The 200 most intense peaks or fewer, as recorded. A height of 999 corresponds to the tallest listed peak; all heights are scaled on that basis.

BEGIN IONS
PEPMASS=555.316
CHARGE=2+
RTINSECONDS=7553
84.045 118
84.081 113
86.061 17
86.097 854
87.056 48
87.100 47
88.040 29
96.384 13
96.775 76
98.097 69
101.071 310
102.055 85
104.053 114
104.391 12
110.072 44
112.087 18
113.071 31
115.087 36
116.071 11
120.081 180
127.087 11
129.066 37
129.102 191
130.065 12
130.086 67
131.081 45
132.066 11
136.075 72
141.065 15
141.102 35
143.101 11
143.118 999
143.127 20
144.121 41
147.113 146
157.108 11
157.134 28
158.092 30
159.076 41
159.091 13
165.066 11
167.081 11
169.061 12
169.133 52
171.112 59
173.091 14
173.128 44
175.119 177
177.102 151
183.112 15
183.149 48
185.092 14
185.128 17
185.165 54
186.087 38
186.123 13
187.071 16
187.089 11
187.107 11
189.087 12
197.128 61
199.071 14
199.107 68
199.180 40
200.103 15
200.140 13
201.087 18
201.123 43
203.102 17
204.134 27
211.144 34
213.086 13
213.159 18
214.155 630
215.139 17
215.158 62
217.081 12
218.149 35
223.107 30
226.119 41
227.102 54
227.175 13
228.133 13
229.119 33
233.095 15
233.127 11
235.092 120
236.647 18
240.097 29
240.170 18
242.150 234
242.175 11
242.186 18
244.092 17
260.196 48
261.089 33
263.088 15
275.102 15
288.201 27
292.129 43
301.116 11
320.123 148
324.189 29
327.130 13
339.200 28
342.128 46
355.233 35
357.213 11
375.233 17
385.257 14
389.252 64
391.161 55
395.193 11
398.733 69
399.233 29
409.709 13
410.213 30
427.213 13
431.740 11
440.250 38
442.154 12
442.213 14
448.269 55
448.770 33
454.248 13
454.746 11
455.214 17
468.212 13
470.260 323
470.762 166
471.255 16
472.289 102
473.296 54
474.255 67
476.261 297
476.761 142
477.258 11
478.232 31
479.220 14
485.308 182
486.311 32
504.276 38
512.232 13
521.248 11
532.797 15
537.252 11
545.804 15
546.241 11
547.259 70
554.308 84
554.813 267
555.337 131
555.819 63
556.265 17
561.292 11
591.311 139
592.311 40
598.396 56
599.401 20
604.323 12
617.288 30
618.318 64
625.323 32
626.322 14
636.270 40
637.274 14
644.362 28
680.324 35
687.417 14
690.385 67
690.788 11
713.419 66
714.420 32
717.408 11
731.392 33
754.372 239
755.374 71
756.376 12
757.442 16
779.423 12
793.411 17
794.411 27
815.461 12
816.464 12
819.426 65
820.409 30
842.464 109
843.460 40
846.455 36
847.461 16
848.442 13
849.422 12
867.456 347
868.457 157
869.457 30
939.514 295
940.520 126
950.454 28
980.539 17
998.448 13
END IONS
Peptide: (cam)-LPEDLPQIK, very likely, 90%
Elemental formula: C50H84N12O16 | Observed mass: 1108.617 Da
Peaks accounted for:
* 147.113 = y1
* 260.196 = y2
* 485.308 = y4
* 598.396 = y5
* 713.419 = y6
* 357.213 = y6^2
* 842.464 = y7
* 939.514 = y8
* 470.260 = y8^2
* 171.112 = b1
* 512.232 = b4
* 625.323 = b5
* 129.102 = y1-H2O
* 130.086 = y1-NH3
* 242.186 = y2-H2O
* 143.118 = a1
* 240.170 = a2
* 339.200 = int(LPQ)
* 342.128 = int(PED)
* 455.214 = int(PEDL)
* 680.324 = int(PEDLPQ)
* 84.045 = Imm-E-H2O
* 84.081 = Imm-K-NH3
* 86.097 = Imm-L/I
* 88.040 = Imm-D
* 101.071 = Imm-Q
* 102.055 = Imm-E
* 87.100 = Imm-L/I iso1
* 144.121 = a1 iso1
* 470.762 = y8^2 iso1
* 486.311 = y4 iso1
* 599.401 = y5 iso1
* 626.322 = b5 iso1
* 714.420 = y6 iso1
* 940.520 = y8 iso1

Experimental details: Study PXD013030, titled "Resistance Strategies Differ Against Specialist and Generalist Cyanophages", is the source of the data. Experimental condition: organism: Synechococcus; treatment: cyanophage infection. Enzyme: trypsin. Recorded with HCD fragmentation (instrument: Q Exactive).